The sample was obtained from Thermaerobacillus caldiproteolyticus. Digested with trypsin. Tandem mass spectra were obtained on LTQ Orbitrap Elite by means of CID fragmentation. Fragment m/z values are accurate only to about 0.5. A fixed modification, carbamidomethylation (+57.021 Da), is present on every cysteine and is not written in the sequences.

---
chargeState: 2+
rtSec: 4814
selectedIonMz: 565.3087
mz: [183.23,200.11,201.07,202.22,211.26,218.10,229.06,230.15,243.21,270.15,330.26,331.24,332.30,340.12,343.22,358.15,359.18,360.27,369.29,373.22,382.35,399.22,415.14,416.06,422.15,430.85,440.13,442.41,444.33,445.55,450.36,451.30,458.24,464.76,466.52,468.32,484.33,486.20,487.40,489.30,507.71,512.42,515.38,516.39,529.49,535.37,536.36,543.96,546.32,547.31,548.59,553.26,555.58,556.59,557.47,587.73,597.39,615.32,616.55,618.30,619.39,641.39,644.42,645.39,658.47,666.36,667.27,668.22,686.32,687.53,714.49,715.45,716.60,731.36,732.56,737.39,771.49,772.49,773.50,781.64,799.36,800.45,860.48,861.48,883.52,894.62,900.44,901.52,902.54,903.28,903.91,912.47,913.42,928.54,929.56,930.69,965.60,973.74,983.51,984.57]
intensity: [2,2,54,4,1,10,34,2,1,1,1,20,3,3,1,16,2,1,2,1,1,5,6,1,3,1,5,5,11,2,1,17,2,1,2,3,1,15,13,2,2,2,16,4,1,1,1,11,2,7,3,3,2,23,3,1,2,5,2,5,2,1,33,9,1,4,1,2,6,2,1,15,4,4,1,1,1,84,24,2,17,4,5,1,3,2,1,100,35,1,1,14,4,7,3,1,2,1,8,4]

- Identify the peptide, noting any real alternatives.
  1. DIEGAEALLAK [99%]

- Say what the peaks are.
  * 200.11 = y2-H2O
* 201.07 = a2
* 218.10 = y2
* 229.06 = b2
* 331.24 = y3
* 340.12 = b3-H2O
* 358.15 = b3
* 359.18 = b3+i
* 415.14 = b4
* 416.06 = b4+i
* 444.33 = y4
* 451.30 = y9^2
* 458.24 = a5
* 486.20 = b5
* 515.38 = y5
* 516.39 = y5+i
* 556.59 = parent-H2O^2
* 615.32 = b6
* 644.42 = y6
* 645.39 = y6+i
* 686.32 = b7
* 715.45 = y7
* 716.60 = y7+i
* 772.49 = y8
* 773.50 = y8+i
* 799.36 = b8
* 800.45 = b8+i
* 883.52 = y9-H2O
* 901.52 = y9
* 902.54 = y9+i
* 912.47 = b9
* 913.42 = b9+i
* 983.51 = b10
* 984.57 = b10+i

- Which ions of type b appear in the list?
  b2, b3, b4, b5, b6, b7, b8, b9 and b10.

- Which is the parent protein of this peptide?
  Isoleucine--tRNA ligase (ileS, A0A7V9Z528), residues 790 to 800.

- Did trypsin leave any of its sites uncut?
  Count: 0.

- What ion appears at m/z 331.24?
  Assignment for m/z 331.24: y3, i.e. the last 3 residues (LAK), charge 1+.